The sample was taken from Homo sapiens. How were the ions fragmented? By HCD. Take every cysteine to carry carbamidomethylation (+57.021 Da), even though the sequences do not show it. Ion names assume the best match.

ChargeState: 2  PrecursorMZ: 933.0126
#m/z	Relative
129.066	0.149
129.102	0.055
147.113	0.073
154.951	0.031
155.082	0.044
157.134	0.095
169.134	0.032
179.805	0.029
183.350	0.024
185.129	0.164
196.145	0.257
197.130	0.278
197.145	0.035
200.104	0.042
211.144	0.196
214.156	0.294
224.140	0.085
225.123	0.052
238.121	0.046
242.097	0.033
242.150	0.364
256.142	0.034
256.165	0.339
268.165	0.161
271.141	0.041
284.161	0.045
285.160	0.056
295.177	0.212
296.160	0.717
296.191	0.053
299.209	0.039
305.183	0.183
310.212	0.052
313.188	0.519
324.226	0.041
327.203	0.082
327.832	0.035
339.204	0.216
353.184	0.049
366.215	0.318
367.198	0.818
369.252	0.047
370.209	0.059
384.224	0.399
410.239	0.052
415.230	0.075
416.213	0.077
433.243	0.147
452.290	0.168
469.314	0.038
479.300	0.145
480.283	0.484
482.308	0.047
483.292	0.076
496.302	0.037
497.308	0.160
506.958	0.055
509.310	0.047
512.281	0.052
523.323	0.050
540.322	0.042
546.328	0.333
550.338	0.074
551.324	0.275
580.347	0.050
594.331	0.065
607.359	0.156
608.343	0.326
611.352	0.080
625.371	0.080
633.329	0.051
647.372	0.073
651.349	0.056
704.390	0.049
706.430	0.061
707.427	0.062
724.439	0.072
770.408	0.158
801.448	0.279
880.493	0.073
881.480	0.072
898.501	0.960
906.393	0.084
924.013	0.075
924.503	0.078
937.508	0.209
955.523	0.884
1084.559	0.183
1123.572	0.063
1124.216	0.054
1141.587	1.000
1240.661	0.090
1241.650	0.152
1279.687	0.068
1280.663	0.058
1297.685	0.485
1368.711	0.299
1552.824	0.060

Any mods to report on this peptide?
None.

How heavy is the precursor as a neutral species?
1864.011 Da, calculated as (m/z − 1.00728) × 2.

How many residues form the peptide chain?
It has 20 residues.

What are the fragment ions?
{"y1 +K": 147.113, "y3 +GT": 305.183, "y4 +Q": 433.243, "y5 +L": 546.328, "y6 +T": 647.372, "y7 +G": 704.390, "y8 +P": 801.448, "y9 +P": 898.501, "y10 +G": 955.523, "y11 +E": 1084.559, "y12 +G": 1141.587, "y13 +V": 1240.661, "y14 +G": 1297.685, "y15 +A": 1368.711, "y17 +AL": 1552.824, "b2 +QI": 242.150, "b3 +A": 313.188, "b4 +A": 384.224, "b5 +L": 497.308, "b7 +AG": 625.371, "b8 +V": 724.439, "y1-H2O": 129.102, "y4-H2O": 415.230, "y4-NH3": 416.213, "y9-H2O": 880.493, "y9-NH3": 881.480, "y10-H2O": 937.508, "y12-H2O": 1123.572, "y14-NH3": 1280.663, "b2-H2O": 224.140, "b2-NH3": 225.123, "b3-H2O": 295.177, "b3-NH3": 296.160, "b4-H2O": 366.215, "b4-NH3": 367.198, "b5-H2O": 479.300, "b5-NH3": 480.283, "b6-H2O": 550.338, "b6-NH3": 551.324, "b7-H2O": 607.359, "b7-NH3": 608.343, "b8-H2O": 706.430, "a2": 214.156, "a5": 469.314, "prec-H2O++": 924.013, "prec-NH3++": 924.503, "int. AG": 129.066, "int. GP": 155.082, "int. IA-CO": 157.134, "int. IA": 185.129, "int. IAA": 256.165, "int. AALA": 327.203, "int. PPGT": 353.184, "int. IAAL": 369.252}

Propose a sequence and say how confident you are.
QIAALAGVGEGPPGTLQGTK 99%

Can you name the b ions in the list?
b2, b3, b4, b5, b7 and b8.

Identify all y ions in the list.
y1, y3, y4, y5, y6, y7, y8, y9, y10, y11, y12, y13, y14, y15 and y17.

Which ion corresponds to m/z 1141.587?
Assignment for m/z 1141.587: y12, i.e. the last 12 residues (GEGPPGTLQGTK), charge 1+.

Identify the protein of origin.
FAD-dependent oxidoreductase domain-containing protein 1 (FOXRED1, Q96CU9), residues 297 to 316.